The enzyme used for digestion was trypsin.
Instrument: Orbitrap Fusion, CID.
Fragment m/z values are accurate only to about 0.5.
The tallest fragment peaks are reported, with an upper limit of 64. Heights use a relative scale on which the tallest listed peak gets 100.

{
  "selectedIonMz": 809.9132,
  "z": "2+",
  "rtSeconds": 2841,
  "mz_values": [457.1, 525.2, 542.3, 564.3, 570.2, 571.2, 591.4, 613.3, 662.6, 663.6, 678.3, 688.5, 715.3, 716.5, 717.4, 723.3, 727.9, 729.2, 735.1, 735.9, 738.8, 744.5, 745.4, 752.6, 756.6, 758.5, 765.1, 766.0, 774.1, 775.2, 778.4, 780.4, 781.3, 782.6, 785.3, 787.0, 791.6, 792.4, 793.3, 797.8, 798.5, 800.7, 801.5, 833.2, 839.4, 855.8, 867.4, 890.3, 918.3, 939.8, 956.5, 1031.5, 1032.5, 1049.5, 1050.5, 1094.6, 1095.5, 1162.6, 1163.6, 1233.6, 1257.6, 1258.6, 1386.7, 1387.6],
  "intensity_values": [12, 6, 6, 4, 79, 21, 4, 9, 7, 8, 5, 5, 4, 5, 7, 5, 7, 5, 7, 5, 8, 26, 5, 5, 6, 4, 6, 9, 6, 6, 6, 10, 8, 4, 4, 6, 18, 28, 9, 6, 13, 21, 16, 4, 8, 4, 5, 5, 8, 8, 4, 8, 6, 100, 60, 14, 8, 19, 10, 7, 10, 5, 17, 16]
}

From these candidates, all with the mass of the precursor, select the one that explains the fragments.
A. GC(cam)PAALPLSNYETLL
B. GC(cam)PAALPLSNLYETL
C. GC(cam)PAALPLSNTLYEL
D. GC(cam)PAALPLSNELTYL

Which one? B, GC(cam)PAALPLSNLYETL. Matched fragment ions of the b and y series: 9 for A, 13 for B, 9 for C and 9 for D.

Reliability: 99%
Assignments: 457.1 b5+; 525.2 y4+; 542.3 a6+; 570.2 b6+; 571.2 b6+ isotope; 780.4 b8+; 800.7 precursor-H2O++; 839.4 y7+; 867.4 b9+; 1031.5 y9-H2O+; 1049.5 y9+; 1050.5 y9+ isotope; 1094.6 b11+; 1095.5 b11+ isotope; 1162.6 y10+; 1163.6 y10+ isotope; 1233.6 y11+; 1257.6 b12+; 1258.6 b12+ isotope; 1386.7 b13+; 1387.6 b13+ isotope